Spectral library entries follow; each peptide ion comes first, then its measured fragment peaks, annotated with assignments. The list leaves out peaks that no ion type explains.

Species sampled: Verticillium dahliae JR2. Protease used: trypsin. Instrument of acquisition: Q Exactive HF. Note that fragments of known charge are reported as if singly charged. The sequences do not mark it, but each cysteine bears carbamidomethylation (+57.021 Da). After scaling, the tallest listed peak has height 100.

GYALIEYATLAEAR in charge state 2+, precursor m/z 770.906
  136.076, 13 imm Y
  157.133, 4 internal AL-CO
  158.093, 2 y1-NH3+
  175.119, 11 y1+
  185.128, 5 internal AL
  193.097, 22 a2+
  199.181, 5 internal LI-CO
  215.140, 2 internal TL
  221.092, 39 b2+
  227.176, 4 internal LI
  235.107, 2 internal YA
  243.134, 5 internal IE
  246.156, 19 y2+
  292.129, 100 b3+
  298.212, 1 internal ALI
  375.200, 5 y3+
  377.219, 13 a4+
  405.213, 30 b4+
  446.237, 11 y4+
  490.304, 4 a5+
  518.296, 2 b5+
  559.324, 8 y5+
  647.342, 2 b6+
  660.368, 22 y6+
  731.406, 33 y7+
  894.468, 56 y8+
  1005.500, 10 y9-H2O+
  1023.511, 94 y9+
  1136.595, 60 y10+
  1249.680, 13 y11+
  1320.708, 4 y12+
ID confidence: 99%

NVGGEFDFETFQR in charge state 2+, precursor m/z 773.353
  115.051, 2 internal GG
  120.081, 8 imm F
  169.062, 1 internal GE-H2O
  175.119, 13 y1+
  186.124, 100 a2+
  187.072, 3 internal GE
  197.092, 6 b2-NH3+
  214.119, 36 b2+
  244.092, 6 internal GGE
  254.113, 3 b3-NH3+
  271.139, 3 b3+
  277.118, 4 internal EF
  286.149, 2 y2-NH3+
  303.176, 4 y2+
  311.134, 2 b4-NH3+
  328.162, 2 b4+
  440.177, 2 b5-NH3+
  450.243, 5 y3+
  457.202, 2 b5+
  534.267, 1 y4-NH3+
  551.294, 16 y4+
  587.252, 1 b6-NH3+
  680.334, 16 y5+
  827.404, 31 y6+
  942.434, 27 y7+
  1089.491, 32 y8+
  1275.562, 9 y10+
  1314.561, 2 y11-H2O+
  1332.584, 86 y11+
ID confidence: 99%

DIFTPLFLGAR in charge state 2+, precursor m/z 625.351
  120.081, 36 imm F
  175.119, 5 y1+
  183.149, 7 internal PL-CO
  201.124, 71 a2+
  211.145, 6 internal PL
  221.129, 9 internal FT-CO
  229.118, 37 b2+
  249.124, 13 internal FT
  303.177, 7 y3+
  358.214, 3 internal PLF
  376.187, 9 b3+
  416.262, 5 y4+
  477.235, 4 b4+
  502.291, 3 y9-H2O++
  563.332, 17 y5+
  676.412, 7 y6+
  756.442, 1 y7-NH3+
  773.467, 100 y7+
  874.516, 21 y8+
  1003.568, 6 y9-H2O+
  1021.584, 29 y9+
ID confidence: 99%

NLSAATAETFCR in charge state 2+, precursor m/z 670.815
  159.076, 4 internal SA
  175.118, 5 y1+
  200.139, 100 a2+
  211.108, 6 b2-NH3+
  228.134, 43 b2+
  297.156, 13 b3-H2O+
  315.165, 4 b3+
  318.123, 3 y2-NH3+
  368.191, 4 b4-H2O+
  583.266, 16 y4+
  712.311, 12 y5+
  783.343, 18 y6+
  884.393, 27 y7+
  955.425, 22 y8+
  1026.467, 21 y9+
  1113.497, 48 y10+
ID confidence: 99%

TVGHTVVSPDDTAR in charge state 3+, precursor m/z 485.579
  110.072, 10 imm H
  158.092, 3 y1-NH3+
  173.129, 42 a2+
  175.119, 27 y1+
  201.123, 10 b2+
  278.123, 3 internal GHT-H2O
  296.134, 10 internal GHT
  347.204, 25 y3+
  367.208, 4 a4+
  377.193, 7 b4-H2O+
  381.177, 3 y7++
  395.202, 9 b4+
  462.230, 32 y4+
  478.244, 4 b5-H2O+
  488.247, 7 b10-H2O++
  496.251, 8 b5+
  567.323, 4 a6+
  595.320, 22 b6+
  674.311, 100 y6+
  694.385, 4 b7+
  761.343, 21 y7+
  763.414, 10 b8-H2O+
  860.410, 7 y8+
ID confidence: 99%